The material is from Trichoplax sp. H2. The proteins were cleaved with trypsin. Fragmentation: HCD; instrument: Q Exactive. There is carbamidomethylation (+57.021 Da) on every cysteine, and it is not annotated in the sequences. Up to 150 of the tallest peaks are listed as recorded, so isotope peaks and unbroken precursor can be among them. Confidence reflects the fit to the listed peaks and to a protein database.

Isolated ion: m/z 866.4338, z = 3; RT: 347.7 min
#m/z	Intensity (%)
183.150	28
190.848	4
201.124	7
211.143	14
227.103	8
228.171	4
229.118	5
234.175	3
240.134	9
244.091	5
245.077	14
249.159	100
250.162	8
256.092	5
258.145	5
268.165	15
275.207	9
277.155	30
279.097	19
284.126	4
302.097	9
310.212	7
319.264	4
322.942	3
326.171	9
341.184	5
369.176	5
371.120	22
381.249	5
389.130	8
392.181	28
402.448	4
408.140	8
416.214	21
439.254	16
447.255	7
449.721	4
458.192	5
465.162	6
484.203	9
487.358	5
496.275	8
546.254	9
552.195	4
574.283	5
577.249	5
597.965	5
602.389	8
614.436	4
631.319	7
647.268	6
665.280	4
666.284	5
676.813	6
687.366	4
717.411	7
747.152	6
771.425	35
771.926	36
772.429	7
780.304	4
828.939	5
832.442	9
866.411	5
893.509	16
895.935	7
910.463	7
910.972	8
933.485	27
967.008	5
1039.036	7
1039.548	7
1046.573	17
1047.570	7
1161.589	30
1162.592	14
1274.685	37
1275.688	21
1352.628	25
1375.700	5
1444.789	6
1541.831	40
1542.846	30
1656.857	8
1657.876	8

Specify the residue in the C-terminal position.
The residue is lysine (K).

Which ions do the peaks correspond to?
275.207 y2; 487.358 y4; 602.389 y5; 717.411 y6; 832.442 y7; 933.485 y8; 1046.573 y9; 1161.589 y10; 1274.685 y11; 1444.789 y13; 1541.831 y14; 771.425 y14++; 1656.857 y15; 828.939 y15++; 910.463 y16++; 967.008 y17++; 1039.036 y19++; 277.155 b2; 392.181 b3; 665.280 b6; 647.268 b6-H2O; 249.159 a2; 201.124 int. SI; 228.171 int. VK; 229.118 int. LD; 240.134 int. GSI-H2O; 245.077 int. DE; 258.145 int. GSI; 268.165 int. PAV; 279.097 int. YD; 284.126 int. DPA; 302.097 int. DEG; 381.249 int. PAVL; 389.130 int. DEGS; 408.140 int. YDE; 465.162 int. YDEG; 496.275 int. PAVLD; 250.162 a2 M+1; 771.926 y14++ M+1; 772.429 y14++ M+2; 910.972 y16++ M+1; 1047.570 y9 M+1; 1162.592 y10 M+1; 1275.688 y11 M+1; 1542.846 y14 M+1

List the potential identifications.
IYDEGSIYDPAVLDITDDDIVKK - secure, 99%

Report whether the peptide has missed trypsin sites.
Total missed: 1 (after K22).

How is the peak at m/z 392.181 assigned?
The signal at m/z 392.181 is annotated b3: the first 3 residues (IYD), charge 1+.